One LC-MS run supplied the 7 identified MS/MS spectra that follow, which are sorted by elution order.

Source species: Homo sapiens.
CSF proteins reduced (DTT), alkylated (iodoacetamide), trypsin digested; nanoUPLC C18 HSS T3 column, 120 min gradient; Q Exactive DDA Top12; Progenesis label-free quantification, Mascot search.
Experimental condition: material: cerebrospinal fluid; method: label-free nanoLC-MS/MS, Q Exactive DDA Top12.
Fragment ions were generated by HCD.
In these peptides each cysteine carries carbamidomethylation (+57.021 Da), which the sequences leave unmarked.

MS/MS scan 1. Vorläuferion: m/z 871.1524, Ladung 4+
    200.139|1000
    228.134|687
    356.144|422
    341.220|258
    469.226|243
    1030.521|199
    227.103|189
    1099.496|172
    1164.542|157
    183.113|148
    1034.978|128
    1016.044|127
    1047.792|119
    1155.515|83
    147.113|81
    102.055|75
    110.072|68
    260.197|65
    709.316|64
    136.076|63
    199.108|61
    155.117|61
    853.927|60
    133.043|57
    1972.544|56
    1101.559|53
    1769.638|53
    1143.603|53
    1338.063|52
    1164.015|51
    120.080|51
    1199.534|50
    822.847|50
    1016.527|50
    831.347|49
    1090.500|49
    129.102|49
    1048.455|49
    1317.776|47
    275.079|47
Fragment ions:
y_1: 147.11
y_2: 260.20
y_8: 1030.52
y_9: 1143.60
y_17^2: 1034.98
y_18^2: 1099.50
y_19^2: 1164.02
y_20^2: 1199.53
b_2: 228.13
b_3: 341.22
y_1-H2O: 129.10
y_14-NH3^2: 853.93
y_18-H2O^2: 1090.50
y_19-NH3^2: 1155.52
a_2: 200.14
internal-PE-CO: 199.11
internal-PE: 227.10
internal-CN: 275.08
internal-PEE: 356.14
internal-LPEE: 469.23
immonium E: 102.06
immonium H: 110.07
immonium C(cam): 133.04
immonium Y: 136.08
What it could be:
#1 NILPEEICNAEEDDDSNLEHLHLENNYIK isolated at M+1, 0.90
Formula: C147H226N40O56S
Calculated monoisotopic mass: 3479.5787 Da
Stretches of unproven order: N1-I2, P4-N9, D13-H20, H22-Y27

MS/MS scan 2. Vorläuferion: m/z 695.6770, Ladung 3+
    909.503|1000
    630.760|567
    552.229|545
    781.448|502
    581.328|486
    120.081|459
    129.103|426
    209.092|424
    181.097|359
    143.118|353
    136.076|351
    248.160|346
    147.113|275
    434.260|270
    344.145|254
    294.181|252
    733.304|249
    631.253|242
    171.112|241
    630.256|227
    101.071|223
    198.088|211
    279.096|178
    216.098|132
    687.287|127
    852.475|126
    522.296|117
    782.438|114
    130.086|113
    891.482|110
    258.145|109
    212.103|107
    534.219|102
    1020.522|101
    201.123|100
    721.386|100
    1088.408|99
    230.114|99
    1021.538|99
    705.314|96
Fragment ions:
y_1: 147.11
y_2: 248.16
y_4: 434.26
y_5: 581.33
y_7: 781.45
y_8: 852.48
y_9: 909.50
b_6: 733.30
y_1-H2O: 129.10
y_1-NH3: 130.09
b_2-H2O: 209.09
b_5-H2O: 552.23
a_6: 705.31
internal-NT-H2O: 198.09
internal-SL: 201.12
internal-TQ-H2O: 212.10
internal-NT: 216.10
internal-TQ: 230.11
internal-DY: 279.10
internal-LDD: 344.15
immonium Q: 101.07
immonium F: 120.08
immonium Y: 136.08
What it could be:
#1 EPLDDYVNTQGASLFSVTK isolated at M+1, 0.90
Formula: C92H142N22O33
Calculated monoisotopic mass: 2083.0110 Da
Stretches of unproven order: E1-Y6, V7-Q10, S13-L14, S16-V17

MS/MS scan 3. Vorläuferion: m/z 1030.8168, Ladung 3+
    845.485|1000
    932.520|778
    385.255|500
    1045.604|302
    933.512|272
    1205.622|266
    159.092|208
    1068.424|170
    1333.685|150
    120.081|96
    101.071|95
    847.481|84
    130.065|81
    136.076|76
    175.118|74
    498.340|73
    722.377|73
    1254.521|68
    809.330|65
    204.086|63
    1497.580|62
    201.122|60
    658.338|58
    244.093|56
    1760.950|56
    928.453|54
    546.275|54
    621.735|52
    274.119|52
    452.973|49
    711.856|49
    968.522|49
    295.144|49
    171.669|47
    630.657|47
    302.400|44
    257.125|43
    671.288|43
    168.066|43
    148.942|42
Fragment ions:
y_1: 175.12
y_3: 385.26
y_4: 498.34
y_7: 845.49
y_8: 932.52
y_9: 1045.60
y_10: 1205.62
y_11: 1333.69
b_3: 244.09
b_8: 809.33
b_10: 1068.42
b_11: 1254.52
y_11-H2O^2: 658.34
y_12-H2O^2: 722.38
b_14-H2O: 1497.58
a_2: 101.07
internal-SL: 201.12
internal-QQ: 257.13
internal-WS: 274.12
immonium Y: 136.08
immonium W: 159.09
What it could be:
#1 GADGGWQHCVWSSSLQQCLSPSYLPLR isolated at M+1, 0.90
Formula: C135H201N39O41S2
Calculated monoisotopic mass: 3088.4284 Da
Stretches of unproven order: G1-D3, G4-H8, C9-V10, S12-Q16, P21-Y23, P25-L26

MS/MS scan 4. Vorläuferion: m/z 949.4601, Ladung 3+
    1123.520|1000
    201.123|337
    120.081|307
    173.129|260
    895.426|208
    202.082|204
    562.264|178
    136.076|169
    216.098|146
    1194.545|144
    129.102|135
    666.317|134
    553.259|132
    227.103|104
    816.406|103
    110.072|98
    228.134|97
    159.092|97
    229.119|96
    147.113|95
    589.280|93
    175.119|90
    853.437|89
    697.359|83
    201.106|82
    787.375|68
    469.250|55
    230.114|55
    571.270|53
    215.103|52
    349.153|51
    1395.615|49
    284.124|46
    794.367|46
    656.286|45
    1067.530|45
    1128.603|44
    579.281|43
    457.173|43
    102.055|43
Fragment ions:
y_1: 175.12
y_4: 579.28
y_5: 666.32
y_6: 794.37
y_7: 895.43
y_9: 1123.52
y_9^2: 562.26
y_10: 1194.55
y_12: 1395.62
b_2: 201.12
b_6: 589.28
b_8: 816.41
y_9-H2O^2: 553.26
b_6-H2O: 571.27
a_2: 173.13
internal-NS: 202.08
internal-DV: 215.10
internal-TN: 216.10
internal-VQ: 228.13
internal-TQ: 230.11
immonium E: 102.06
immonium F: 120.08
What it could be:
#1 SLSSDVQVATFTLTNSAPMTQSFQER isolated at M+1, 0.90
Formula: C121H193N33O44S
Calculated monoisotopic mass: 2844.3600 Da
Stretches of unproven order: S1-L2, S3-V6, Q7-V8, A9-T14, N15-S16, P18-M19, F23-E25

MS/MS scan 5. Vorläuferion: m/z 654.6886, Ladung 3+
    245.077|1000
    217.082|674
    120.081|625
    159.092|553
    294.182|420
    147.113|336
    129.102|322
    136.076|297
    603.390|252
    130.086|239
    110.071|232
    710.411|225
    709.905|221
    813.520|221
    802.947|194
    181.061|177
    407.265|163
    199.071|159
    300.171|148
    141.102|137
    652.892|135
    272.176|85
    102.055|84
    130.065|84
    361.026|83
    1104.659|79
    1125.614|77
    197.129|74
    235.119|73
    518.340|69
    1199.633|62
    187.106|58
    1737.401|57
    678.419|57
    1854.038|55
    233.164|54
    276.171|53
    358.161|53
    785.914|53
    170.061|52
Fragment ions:
y_1: 147.11
y_2: 294.18
y_3: 407.27
y_5: 603.39
y_7: 813.52
y_10: 1104.66
y_12^2: 652.89
y_13^2: 709.91
y_14^2: 802.95
b_2: 245.08
b_3: 358.16
y_1-H2O: 129.10
y_1-NH3: 130.09
y_2-H2O: 276.17
a_2: 217.08
internal-PV: 197.13
internal-PH: 235.12
internal-LW-CO: 272.18
internal-LW: 300.17
immonium E: 102.06
immonium H: 110.07
immonium F: 120.08
immonium W: 159.09
y_13^2 iso1: 710.41
What it could be:
#1 DELWNSLGPHPIPVIFK, 0.99
Formula: C94H140N22O24
Calculated monoisotopic mass: 1961.0411 Da
Precursor error: +1.5 ppm
Stretches of unproven order: D1-E2, S6-L7, G8-H10, P11-I12, P13-V14

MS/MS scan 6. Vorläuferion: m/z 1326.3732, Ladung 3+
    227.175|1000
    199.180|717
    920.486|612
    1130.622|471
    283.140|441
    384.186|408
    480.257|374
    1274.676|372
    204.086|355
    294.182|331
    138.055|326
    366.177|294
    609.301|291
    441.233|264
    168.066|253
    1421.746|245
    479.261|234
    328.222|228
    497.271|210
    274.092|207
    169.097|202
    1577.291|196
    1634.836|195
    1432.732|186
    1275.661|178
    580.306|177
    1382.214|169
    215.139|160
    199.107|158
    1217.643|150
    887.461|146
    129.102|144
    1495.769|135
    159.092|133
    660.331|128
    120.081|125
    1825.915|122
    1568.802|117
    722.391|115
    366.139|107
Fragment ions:
y_2: 294.18
y_3: 480.26
y_4: 609.30
y_5: 722.39
y_7: 920.49
y_9: 1130.62
y_10: 1217.64
y_11: 1274.68
y_12: 1421.75
y_13: 1568.80
y_24^2: 1382.21
y_26^2: 1495.77
y_27^2: 1577.29
b_2: 227.18
b_3: 328.22
y_1-H2O: 129.10
a_2: 199.18
internal-PA: 169.10
internal-TP: 199.11
internal-LT: 215.14
internal-PAN: 283.14
internal-AFF: 366.18
internal-TPAN: 384.19
internal-PTIE: 441.23
internal-PANTL: 497.27
internal-PANTLY: 660.33
immonium F: 120.08
immonium W: 159.09
What it could be:
#1 ILTPANTLYQVIANRPALLDCAFFGSPLPTIEWFK, 0.90
Formula: C188H286N44O49S
Calculated monoisotopic mass: 3976.0961 Da
Precursor error: +0.4 ppm
Stretches of unproven order: P4-L8, Q10-V11, I12-A22, P27-L28, P29-T30, F34-K35

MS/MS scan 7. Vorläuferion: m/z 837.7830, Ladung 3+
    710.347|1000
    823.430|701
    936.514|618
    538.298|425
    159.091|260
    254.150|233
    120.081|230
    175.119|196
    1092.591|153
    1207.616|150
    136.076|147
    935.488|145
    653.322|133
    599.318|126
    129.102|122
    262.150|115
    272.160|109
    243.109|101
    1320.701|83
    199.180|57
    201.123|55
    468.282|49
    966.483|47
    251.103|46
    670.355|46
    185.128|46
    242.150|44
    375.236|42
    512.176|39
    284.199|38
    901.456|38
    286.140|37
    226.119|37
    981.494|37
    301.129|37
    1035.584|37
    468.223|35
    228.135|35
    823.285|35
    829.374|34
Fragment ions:
y_1: 175.12
y_2: 262.15
y_3: 375.24
y_4: 538.30
y_5: 653.32
y_6: 710.35
y_7: 823.43
y_8: 936.51
y_9: 1035.58
b_3: 272.16
b_3-H2O: 254.15
b_5-H2O: 468.28
b_6-H2O: 599.32
b_7-H2O: 670.36
internal-AL: 185.13
internal-SL: 201.12
internal-LN: 228.14
internal-GAL: 242.15
internal-NGA: 243.11
internal-ILG: 284.20
internal-LDG: 286.14
immonium F: 120.08
immonium Y: 136.08
What it could be:
#1 ASLLTMAFLNGALDGVILGDYLSR isolated at M+1, 0.90
Formula: C113H184N28O34S
Calculated monoisotopic mass: 2509.3250 Da
Stretches of unproven order: A1-L3, L4-G15